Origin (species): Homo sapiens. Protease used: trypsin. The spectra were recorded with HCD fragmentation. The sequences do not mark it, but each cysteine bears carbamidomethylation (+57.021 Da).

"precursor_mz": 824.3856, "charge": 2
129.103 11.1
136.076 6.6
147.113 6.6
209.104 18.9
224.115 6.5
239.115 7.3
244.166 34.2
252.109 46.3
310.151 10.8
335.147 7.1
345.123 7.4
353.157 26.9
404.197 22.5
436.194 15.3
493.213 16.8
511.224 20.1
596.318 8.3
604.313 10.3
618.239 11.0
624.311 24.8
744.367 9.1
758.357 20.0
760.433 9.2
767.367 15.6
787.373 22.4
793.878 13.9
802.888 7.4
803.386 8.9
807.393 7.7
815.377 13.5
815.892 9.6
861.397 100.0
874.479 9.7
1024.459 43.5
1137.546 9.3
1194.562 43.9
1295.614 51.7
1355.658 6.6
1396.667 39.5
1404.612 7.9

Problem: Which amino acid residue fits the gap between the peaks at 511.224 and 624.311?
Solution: Spacing 113.087 -> leucine or isoleucine (L/I), residue mass 113.084.

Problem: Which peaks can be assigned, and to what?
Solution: 129.103 -> y_1-H2O | 136.076 -> immonium Y | 147.113 -> y_1 | 224.115 -> a_2 | 239.115 -> int(HT) | 244.166 -> y_2 | 252.109 -> b_2 | 335.147 -> b_3-H2O | 345.123 -> int(PCS) | 353.157 -> b_3 | 404.197 -> y_3 | 436.194 -> b_4-H2O | 493.213 -> b_5-H2O | 511.224 -> b_5 | 596.318 -> a_6 | 604.313 -> y_5 | 618.239 -> int(PCSLC) | 624.311 -> b_6 | 758.357 -> y_13-H2O++ | 767.367 -> y_13++ | 787.373 -> b_7 | 815.377 -> precursor-H2O++ | 861.397 -> y_7 | 1024.459 -> y_8 | 1137.546 -> y_9 | 1194.562 -> y_10 | 1295.614 -> y_11 | 1396.667 -> y_12 | 1404.612 -> b_12

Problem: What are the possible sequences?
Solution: [+43.0058]-AHTTGLYPCSLCPK
Certainty: firm, 99%
Lower-ranked matches: none close

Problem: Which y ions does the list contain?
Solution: y1, y2, y3, y5, y7, y8, y9, y10, y11, y12 and y13.